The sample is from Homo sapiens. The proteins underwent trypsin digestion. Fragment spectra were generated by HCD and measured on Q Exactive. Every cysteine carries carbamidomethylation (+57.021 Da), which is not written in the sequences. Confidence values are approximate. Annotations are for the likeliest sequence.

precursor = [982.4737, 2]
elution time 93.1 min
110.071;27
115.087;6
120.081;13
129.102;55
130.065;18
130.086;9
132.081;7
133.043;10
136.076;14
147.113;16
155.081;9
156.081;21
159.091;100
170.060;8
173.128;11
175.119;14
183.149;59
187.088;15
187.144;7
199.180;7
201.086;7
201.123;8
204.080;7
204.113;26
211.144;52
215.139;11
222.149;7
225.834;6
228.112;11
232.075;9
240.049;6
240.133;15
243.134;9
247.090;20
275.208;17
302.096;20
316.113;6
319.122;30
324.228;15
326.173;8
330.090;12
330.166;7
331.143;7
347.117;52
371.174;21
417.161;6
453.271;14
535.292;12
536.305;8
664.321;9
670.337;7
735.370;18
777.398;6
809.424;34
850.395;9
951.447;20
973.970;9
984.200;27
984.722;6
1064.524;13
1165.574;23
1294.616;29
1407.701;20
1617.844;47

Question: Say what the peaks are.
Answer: 147.113 = y1 | 275.208 = y2 | 535.292 = y4 | 735.370 = y6 | 850.395 = y7 | 951.447 = y8 | 1064.524 = y9 | 1165.574 = y10 | 1294.616 = y11 | 1407.701 = y12 | 1617.844 = y14 | 809.424 = y14^2 | 347.117 = b2 | 670.337 = b5 | 129.102 = y1-H2O | 130.086 = y1-NH3 | 319.122 = a2 | 973.970 = parent-NH3^2 | 183.149 = internal PL-CO | 187.144 = internal TL-CO | 201.086 = internal AE | 211.144 = internal PL | 215.139 = internal TL | 243.134 = internal LE | 316.113 = internal DAE | 324.228 = internal PLL | 330.166 = internal LTD | 371.174 = internal CPL | 417.161 = internal TDAE | 453.271 = internal PLLE | 133.043 = imm C(cam) | 159.091 = imm W

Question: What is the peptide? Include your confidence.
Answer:
* WCPLLETLTDAEMEKK 0.99

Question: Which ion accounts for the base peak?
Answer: Assignment for m/z 159.091: imm W, i.e. the immonium ion of tryptophan.

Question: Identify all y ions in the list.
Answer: y1, y2, y4, y6, y7, y8, y9, y10, y11, y12 and y14.